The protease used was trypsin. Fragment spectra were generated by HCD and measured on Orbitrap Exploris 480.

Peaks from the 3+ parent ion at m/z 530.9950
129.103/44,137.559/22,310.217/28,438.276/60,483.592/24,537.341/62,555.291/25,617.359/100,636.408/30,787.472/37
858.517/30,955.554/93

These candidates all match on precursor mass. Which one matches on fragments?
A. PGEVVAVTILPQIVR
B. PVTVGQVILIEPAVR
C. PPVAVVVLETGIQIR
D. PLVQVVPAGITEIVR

Option D. b and y ions matched in the spectrum: 0 for A, 0 for B, 0 for C and 8 for D.

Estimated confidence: almost certain, 99%
Fragment matches:
y5: 617.359
y7: 787.472
y8: 858.517
y9: 955.554
b3: 310.217
b4: 438.276
b5: 537.341
b6: 636.408